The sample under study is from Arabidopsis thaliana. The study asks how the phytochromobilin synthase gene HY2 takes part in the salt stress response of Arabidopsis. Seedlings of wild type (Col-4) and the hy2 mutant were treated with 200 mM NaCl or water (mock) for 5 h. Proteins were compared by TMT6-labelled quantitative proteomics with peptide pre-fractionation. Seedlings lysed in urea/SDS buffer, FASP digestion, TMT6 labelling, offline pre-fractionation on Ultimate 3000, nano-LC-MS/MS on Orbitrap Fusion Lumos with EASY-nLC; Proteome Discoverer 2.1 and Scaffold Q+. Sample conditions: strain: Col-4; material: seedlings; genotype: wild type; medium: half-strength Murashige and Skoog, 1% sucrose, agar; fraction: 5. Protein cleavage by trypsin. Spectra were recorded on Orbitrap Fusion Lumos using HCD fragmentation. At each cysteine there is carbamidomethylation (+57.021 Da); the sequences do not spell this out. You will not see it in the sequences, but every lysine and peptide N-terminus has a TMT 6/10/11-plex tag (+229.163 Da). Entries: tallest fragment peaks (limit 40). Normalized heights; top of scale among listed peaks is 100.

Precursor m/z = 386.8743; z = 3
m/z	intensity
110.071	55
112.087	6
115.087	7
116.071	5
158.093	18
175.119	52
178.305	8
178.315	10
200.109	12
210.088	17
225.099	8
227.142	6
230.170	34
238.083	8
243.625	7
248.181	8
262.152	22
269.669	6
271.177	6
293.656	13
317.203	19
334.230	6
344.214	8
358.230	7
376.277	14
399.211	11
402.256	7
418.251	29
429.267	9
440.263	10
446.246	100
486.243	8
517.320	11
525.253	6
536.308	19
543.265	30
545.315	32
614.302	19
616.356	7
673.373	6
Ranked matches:
1. SEVAGSHSR [99%]
Mods: only the fixed ones
Elemental formula: C44[13C]4H80N15[15N]O17
Intensity explained: 74%
Backbone bonds with an ion: 8 of 8
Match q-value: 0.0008
Neutral mass: 1157.601 Da
Termini: one end was not made by the enzyme
Residues the ladder does not order: none
Matched peaks:
y1: 175.12
y2: 262.15
y3: 399.21
y3^2+: 200.11
y4: 486.24
y4^2+: 243.63
y5: 543.27
y6: 614.30
b1: 317.20
b2: 446.25
b3: 545.32
b4: 616.36
b5: 673.37
y1-NH3: 158.09
y5-H2O: 525.25
a2: 418.25
a3: 517.32
int(SH): 225.10
immonium H: 110.07
immonium R-NH3: 112.09
whole tag: 230.17